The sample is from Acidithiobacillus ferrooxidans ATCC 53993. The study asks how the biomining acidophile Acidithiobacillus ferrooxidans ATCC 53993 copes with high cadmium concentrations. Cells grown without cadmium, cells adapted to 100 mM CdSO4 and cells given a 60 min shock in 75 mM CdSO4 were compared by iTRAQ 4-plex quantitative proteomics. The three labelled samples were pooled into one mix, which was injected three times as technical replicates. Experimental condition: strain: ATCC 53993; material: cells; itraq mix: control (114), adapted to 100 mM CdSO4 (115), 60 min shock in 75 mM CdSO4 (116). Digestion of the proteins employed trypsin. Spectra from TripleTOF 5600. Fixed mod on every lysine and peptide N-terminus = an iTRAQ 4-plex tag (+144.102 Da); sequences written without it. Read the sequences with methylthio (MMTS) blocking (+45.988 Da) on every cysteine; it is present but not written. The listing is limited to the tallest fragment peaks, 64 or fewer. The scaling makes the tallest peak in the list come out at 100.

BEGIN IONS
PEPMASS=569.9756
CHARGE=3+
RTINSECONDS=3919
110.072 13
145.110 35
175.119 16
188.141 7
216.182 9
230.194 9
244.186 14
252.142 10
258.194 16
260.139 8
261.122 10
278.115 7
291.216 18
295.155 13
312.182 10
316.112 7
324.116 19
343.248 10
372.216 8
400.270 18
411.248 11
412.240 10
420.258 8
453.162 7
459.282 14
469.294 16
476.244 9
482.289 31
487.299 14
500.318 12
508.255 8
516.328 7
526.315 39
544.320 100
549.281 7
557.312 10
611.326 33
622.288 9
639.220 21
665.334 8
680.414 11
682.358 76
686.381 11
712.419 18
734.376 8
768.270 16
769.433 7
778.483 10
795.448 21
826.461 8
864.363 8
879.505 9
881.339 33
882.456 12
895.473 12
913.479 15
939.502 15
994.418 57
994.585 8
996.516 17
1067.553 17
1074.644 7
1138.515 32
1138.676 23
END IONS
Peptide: VVGSGPAGGSLAEAVHR [99%]
Modified residues: only the fixed ones
Calculated monoisotopic mass: 1706.9186 Da
Error: -8.0 ppm
Backbone bonds with an ion: 15 of 16
Measured neutral mass: 1706.905 Da
Order taken from the database: V1-V2
Peak labels: 175.119 = y1, 312.182 = y2, 411.248 = y3, 482.289 = y4, 611.326 = y5, 682.358 = y6, 795.448 = y7, 939.502 = y9, 996.516 = y10, 1067.553 = y11, 343.248 = b2, 400.270 = b3, 487.299 = b4, 544.320 = b5, 712.419 = b7, 769.433 = b8, 826.461 = b9, 913.479 = b10, 295.155 = y2-NH3, 665.334 = y6-NH3, 469.294 = b4-H2O, 526.315 = b5-H2O, 895.473 = b10-H2O, 216.182 = a1, 516.328 = a5, 110.072 = imm(H), 145.110 = tag ion